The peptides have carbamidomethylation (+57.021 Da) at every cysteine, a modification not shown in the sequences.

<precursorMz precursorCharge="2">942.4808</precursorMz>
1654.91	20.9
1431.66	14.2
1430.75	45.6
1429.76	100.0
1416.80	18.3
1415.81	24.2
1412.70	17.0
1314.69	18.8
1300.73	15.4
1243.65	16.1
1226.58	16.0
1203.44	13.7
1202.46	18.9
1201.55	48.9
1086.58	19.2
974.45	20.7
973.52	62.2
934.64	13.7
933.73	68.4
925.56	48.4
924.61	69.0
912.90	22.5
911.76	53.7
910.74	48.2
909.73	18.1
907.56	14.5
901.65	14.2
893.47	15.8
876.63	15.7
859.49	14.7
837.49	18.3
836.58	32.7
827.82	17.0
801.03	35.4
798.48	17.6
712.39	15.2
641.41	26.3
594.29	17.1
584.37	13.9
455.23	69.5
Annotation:
y4 455.23
y5 584.37
y6 641.41
y7 712.39
b8 798.48
y15²⁺ 801.03
y16²⁺ 836.58
y8 859.49
b17²⁺ 876.63
b9 911.76
b9 isotope 912.90
p-H2O²⁺ 933.73
y9 973.52
y9 isotope 974.45
y10 1086.58
y11 1201.55
y11 isotope 1202.46
b12-NH3 1226.58
b12 1243.65
b13 1300.73
y12 1314.69
b14-NH3 1412.70
y13 1415.81
y13 isotope 1416.80
b14 1429.76
b14 isotope 1430.75
b16 1654.91
Candidate peptides:
1. VLAGQTLDINM[Oxidation]AGEPKPN 0.99
Elemental formula: C80H134N22O28S | Theoretical neutral mass: 1882.9459 Da | Matched intensity: 72% | Peptide ends: one end was not made by the enzyme | Order taken from the database: V1-L2, G4-Q5, P15-K16

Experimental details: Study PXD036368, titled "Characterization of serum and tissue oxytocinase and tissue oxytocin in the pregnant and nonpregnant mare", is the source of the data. Sample source (organism): Equus caballus. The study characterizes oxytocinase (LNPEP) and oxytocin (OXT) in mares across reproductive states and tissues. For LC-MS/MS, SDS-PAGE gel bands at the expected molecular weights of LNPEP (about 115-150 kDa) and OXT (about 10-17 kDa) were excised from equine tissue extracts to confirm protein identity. The digestion used trypsin. Instrument | Orbitrap Fusion. Expect fragment mass errors of up to 0.5 m/z.